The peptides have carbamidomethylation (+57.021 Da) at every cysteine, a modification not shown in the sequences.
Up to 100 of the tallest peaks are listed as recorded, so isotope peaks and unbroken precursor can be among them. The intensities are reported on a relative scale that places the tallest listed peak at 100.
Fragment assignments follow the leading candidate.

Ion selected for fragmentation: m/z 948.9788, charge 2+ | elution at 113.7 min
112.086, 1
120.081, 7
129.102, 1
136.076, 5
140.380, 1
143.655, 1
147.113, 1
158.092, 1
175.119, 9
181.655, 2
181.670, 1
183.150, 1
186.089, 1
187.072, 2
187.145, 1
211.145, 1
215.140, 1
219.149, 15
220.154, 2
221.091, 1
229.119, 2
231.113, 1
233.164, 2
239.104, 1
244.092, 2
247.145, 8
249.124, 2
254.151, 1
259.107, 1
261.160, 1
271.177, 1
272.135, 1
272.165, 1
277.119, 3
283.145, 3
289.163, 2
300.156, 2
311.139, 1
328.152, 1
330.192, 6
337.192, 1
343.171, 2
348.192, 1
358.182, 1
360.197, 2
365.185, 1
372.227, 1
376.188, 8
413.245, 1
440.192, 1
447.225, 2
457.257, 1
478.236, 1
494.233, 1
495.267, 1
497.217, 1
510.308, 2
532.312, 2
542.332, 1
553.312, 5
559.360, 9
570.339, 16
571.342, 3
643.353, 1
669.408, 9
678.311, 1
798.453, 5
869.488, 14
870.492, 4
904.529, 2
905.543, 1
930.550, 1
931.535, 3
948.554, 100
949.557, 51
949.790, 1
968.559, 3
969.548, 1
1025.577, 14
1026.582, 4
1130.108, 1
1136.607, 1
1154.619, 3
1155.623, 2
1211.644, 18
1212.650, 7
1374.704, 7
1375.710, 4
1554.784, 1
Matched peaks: Imm-R-17 112.086; Imm-F 120.081; Imm-Y 136.076; y1-17 158.092; y1 175.119; int PL-28 183.150; int AN 186.089; int GE 187.072; int PL 211.145; a2 219.149; a2+i 220.154; int YG 221.091; int VE 229.119; int GEG 244.092; b2 247.145; int EF-28 249.124; int EF-18 259.107; y2-17 272.135; int EF 277.119; int FY-28 283.145; y2 289.163; int VAE 300.156; int FY 311.139; y3-17 343.171; a3 348.192; b3-18 358.182; y3 360.197; b3 376.188; y5-17 553.312; y5 570.339; y5+i 571.342; y6 669.408; y7 798.453; y8 869.488; y8+i 870.492; y9 968.559; y10 1025.577; y10+i 1026.582; y11-18 1136.607; y11 1154.619; y11+i 1155.623; y12 1211.644; y12+i 1212.650; y13 1374.704; y13+i 1375.710
What it could be:
* FVEFYGEGVAEVPLANR	near certain
Modified residues: none | Calculated mass: 1895.9418 Da | Error: +0.7 ppm | Share of listed intensity explained: 49% | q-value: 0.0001 | From protein: Aconitate hydratase A (acn, O53166) | Protein positions: 278-294 | Protein's organism: Mycobacterium tuberculosis | Neutral mass: 1895.943 Da

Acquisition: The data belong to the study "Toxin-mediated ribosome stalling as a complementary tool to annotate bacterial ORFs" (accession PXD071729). Source species: Mycobacterium tuberculosis H37Rv. Enzyme: trypsin. Instrument | Orbitrap Eclipse.